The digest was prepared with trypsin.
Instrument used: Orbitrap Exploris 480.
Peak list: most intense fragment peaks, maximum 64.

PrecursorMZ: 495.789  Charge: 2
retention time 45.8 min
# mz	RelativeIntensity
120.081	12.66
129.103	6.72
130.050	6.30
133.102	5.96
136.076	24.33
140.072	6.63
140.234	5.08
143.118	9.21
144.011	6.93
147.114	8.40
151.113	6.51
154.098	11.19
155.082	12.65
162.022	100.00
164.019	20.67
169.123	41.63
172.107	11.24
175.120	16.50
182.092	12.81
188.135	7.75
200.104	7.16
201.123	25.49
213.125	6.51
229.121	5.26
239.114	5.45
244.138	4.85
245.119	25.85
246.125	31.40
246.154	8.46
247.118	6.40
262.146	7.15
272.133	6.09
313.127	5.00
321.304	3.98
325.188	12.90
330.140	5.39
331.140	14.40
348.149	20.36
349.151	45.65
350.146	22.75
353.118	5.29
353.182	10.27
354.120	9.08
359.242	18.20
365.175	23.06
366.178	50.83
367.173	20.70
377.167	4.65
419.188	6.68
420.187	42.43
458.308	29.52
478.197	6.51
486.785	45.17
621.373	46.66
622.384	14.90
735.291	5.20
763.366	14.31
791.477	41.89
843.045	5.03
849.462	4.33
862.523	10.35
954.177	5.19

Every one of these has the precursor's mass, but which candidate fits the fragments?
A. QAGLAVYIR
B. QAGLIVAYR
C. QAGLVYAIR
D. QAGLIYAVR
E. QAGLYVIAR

Candidate E: QAGLYVIAR. Matched fragment ions of the b and y series: 5 for A, 5 for B, 6 for C, 5 for D and 8 for E.

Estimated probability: 0.99
Annotation: 136.08 = imm Y, 172.11 = a2, 175.12 = y1, 182.09 = b2-H2O, 200.10 = b2, 239.11 = b3-H2O, 246.15 = y2, 353.18 = b4-NH3, 359.24 = y3, 458.31 = y4, 486.79 = parent-H2O 2+, 621.37 = y5, 791.48 = y7, 862.52 = y8